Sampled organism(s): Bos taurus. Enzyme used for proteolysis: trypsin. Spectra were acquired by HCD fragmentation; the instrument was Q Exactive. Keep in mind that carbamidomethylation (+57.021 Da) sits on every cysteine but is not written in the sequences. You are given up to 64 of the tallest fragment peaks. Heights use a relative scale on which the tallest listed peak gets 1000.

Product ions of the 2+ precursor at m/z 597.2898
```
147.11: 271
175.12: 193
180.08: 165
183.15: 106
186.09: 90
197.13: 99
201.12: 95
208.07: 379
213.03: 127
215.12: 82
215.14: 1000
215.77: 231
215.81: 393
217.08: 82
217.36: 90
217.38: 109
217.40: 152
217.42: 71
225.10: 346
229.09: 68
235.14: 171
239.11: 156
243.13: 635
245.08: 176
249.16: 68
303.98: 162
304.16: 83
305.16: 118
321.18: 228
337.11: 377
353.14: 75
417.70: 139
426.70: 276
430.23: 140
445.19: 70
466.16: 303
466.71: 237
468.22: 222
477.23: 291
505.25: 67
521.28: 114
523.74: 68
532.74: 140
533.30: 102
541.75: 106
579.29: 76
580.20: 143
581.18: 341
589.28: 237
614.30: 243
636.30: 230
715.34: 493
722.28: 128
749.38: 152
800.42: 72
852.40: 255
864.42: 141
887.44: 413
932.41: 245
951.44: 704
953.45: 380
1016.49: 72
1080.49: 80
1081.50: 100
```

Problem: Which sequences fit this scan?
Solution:
1) LESDIDNM(+15.99)LK (99%)

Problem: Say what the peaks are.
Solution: 147.11 y(1), 215.14 a(2), 243.13 b(2), 445.19 b(4), 521.28 y(4), 636.30 y(5), 749.38 y(6), 800.42 y(7)-CH4SO, 864.42 y(7), 887.44 y(8)-CH4SO, 951.44 y(8), 1016.49 y(9)-CH4SO, 1080.49 y(9)

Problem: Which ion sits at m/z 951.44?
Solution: The peak at m/z 951.44 is assigned to y(8), which represents the last 8 residues (SDIDNMLK), charge 1+.

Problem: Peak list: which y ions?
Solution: y1, y4, y5, y6, y7, y8 and y9.

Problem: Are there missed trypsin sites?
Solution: Missed cleavages: none.

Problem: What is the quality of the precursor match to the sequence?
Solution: The calculated m/z comes out at 597.2896, for an error of +0.4 ppm.